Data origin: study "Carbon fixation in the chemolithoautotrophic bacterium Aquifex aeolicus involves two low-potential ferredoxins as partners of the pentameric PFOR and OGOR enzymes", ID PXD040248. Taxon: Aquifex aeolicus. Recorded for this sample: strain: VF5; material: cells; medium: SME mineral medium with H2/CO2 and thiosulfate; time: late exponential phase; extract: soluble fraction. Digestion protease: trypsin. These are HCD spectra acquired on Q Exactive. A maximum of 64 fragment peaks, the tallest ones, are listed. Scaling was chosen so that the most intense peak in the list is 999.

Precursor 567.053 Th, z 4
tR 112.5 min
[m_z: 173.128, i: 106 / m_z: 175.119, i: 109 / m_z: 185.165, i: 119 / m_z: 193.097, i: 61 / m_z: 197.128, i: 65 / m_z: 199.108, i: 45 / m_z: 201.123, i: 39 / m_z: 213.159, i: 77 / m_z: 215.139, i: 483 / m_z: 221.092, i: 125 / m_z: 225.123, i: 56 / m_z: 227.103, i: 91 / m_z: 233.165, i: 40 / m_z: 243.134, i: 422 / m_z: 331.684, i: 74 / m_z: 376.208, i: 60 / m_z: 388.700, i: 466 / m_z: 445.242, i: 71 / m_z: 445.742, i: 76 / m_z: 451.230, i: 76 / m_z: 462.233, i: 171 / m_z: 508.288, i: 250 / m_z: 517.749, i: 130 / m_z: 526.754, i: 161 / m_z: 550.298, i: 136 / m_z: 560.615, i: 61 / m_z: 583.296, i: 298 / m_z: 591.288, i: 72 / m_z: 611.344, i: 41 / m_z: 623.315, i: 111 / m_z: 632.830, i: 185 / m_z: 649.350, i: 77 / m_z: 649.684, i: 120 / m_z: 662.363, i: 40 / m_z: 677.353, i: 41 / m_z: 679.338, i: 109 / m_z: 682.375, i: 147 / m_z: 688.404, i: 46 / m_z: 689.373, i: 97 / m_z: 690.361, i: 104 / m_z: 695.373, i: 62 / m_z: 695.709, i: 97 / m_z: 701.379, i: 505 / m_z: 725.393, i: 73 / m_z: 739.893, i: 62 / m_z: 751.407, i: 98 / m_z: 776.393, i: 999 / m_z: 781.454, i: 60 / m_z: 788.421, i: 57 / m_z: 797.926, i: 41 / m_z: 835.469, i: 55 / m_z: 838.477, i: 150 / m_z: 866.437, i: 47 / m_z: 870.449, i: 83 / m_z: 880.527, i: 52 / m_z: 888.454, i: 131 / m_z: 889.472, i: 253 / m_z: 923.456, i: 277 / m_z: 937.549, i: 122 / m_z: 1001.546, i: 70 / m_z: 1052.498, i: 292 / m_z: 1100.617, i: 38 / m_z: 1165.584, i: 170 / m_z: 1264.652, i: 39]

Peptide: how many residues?
The peptide has 20 residues.

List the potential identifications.
- YGVDRVPTIVIEGDKDYGIR (0.99)

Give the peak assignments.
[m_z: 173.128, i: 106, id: ? / m_z: 175.119, i: 109, id: y1 / m_z: 185.165, i: 119, id: internal IV-CO / m_z: 193.097, i: 61, id: a2 / m_z: 197.128, i: 65, id: internal VP / m_z: 199.108, i: 45, id: internal PT / m_z: 201.123, i: 39, id: ? / m_z: 213.159, i: 77, id: internal IV / m_z: 215.139, i: 483, id: internal TI / m_z: 221.092, i: 125, id: b2 / m_z: 225.123, i: 56, id: ? / m_z: 227.103, i: 91, id: ? / m_z: 233.165, i: 40, id: ? / m_z: 243.134, i: 422, id: ? / m_z: 331.684, i: 74, id: ? / m_z: 376.208, i: 60, id: y6++ / m_z: 388.700, i: 466, id: ? / m_z: 445.242, i: 71, id: ? / m_z: 445.742, i: 76, id: ? / m_z: 451.230, i: 76, id: ? / m_z: 462.233, i: 171, id: y8++ / m_z: 508.288, i: 250, id: y4 / m_z: 517.749, i: 130, id: y9-H2O++ / m_z: 526.754, i: 161, id: y9++ / m_z: 550.298, i: 136, id: ? / m_z: 560.615, i: 61, id: ? / m_z: 583.296, i: 298, id: y10++ / m_z: 591.288, i: 72, id: b5 / m_z: 611.344, i: 41, id: ? / m_z: 623.315, i: 111, id: y5 / m_z: 632.830, i: 185, id: y11++ / m_z: 649.350, i: 77, id: y17+++ / m_z: 649.684, i: 120, id: y17+++ M+1 / m_z: 662.363, i: 40, id: a6 / m_z: 677.353, i: 41, id: ? / m_z: 679.338, i: 109, id: ? / m_z: 682.375, i: 147, id: y18+++ / m_z: 688.404, i: 46, id: ? / m_z: 689.373, i: 97, id: y12++ / m_z: 690.361, i: 104, id: b6 / m_z: 695.373, i: 62, id: ? / m_z: 695.709, i: 97, id: ? / m_z: 701.379, i: 505, id: y19+++ / m_z: 725.393, i: 73, id: ? / m_z: 739.893, i: 62, id: y13++ / m_z: 751.407, i: 98, id: y6 / m_z: 776.393, i: 999, id: ? / m_z: 781.454, i: 60, id: ? / m_z: 788.421, i: 57, id: y14++ / m_z: 797.926, i: 41, id: ? / m_z: 835.469, i: 55, id: ? / m_z: 838.477, i: 150, id: ? / m_z: 866.437, i: 47, id: y7 / m_z: 870.449, i: 83, id: b8-H2O / m_z: 880.527, i: 52, id: ? / m_z: 888.454, i: 131, id: b8 / m_z: 889.472, i: 253, id: ? / m_z: 923.456, i: 277, id: y8 / m_z: 937.549, i: 122, id: ? / m_z: 1001.546, i: 70, id: b9 / m_z: 1052.498, i: 292, id: y9 / m_z: 1100.617, i: 38, id: b10 / m_z: 1165.584, i: 170, id: y10 / m_z: 1264.652, i: 39, id: y11]
Likely co-fragmented peptide: EILPEVFER (2+), giving b2 243.134, y3 451.230, y4 550.298, y5 679.338, y6 776.393, y7 889.472